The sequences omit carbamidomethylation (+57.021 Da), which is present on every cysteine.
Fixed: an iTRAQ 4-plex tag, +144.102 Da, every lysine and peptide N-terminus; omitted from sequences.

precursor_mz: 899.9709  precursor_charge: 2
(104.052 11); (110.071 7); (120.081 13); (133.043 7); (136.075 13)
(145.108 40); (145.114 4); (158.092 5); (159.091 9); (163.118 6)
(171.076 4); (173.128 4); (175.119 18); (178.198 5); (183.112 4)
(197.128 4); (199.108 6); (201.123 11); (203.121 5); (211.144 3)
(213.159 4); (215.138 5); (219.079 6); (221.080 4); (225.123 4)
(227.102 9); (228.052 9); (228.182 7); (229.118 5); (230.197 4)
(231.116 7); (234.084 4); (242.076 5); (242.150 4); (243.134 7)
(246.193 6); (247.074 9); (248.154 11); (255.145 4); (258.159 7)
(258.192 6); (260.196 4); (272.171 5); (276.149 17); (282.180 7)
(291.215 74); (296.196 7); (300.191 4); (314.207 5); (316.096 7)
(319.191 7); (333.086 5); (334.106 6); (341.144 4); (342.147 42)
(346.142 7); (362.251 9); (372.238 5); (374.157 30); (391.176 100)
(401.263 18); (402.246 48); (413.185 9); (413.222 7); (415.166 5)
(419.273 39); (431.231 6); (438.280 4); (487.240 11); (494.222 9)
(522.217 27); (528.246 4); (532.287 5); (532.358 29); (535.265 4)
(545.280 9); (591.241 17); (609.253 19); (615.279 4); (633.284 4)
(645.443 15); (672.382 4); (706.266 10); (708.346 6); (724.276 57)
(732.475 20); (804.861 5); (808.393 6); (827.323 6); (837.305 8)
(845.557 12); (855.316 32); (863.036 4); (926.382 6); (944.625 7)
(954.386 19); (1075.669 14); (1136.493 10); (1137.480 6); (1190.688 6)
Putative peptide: MDMSN[Deamidated]MVLSLIQK (99%)
PTMs: deamidation on N5 | Calculated mass: 1797.9282 Da | Precursor error: -0.5 ppm | Precursor neutral mass: 1797.927 Da
Peak assignments: b2 (391.176) | y1 (291.215) | b5 (724.276) | y2-NH3 (402.246) | cleaved tag (145.108) | y2 (419.273) | b6 (855.316) | y3 (532.358) | b3 (522.217) | y5 (732.475) | b4 (609.253) | b7 (954.386) | y2-H2O (401.263) | b4-H2O (591.241) | b1 (276.149) | y4 (645.443) | y8 (1075.669) | y6 (845.557) | a1 (248.154) | internal LS (201.123) | imm M (104.052) | b5-H2O (706.266) | b9-H2O (1136.493) | internal DM (247.074) | a3 (494.222) | b6-H2O (837.305) | internal LSL-H2O (296.196) | internal N[Deamidated]MV (346.142) | internal VLS-H2O (282.180) | internal MV (231.116) | internal DMS-H2O (316.096) | y7 (944.625) | a6 (827.323) | internal MVLS (431.231) | internal MS (219.079) | y9 (1190.688) | internal DMS (334.106) | b9-NH3 (1137.480) | internal LSL (314.207) | internal MV-CO (203.121) | internal LS-CO (173.128) | internal LS-H2O (183.112) | internal VL (213.159) | internal VLS (300.191) | internal IQ (242.150)

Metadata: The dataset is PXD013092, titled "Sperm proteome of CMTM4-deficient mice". The origin of the sample is Mus musculus. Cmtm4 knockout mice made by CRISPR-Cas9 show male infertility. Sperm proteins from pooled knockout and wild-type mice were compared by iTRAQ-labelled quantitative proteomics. Sample details: material: sperm; itraq mix: Cmtm4 knockout and wild type. The protease used was trypsin. Measurements were performed with Q Exactive as the instrument.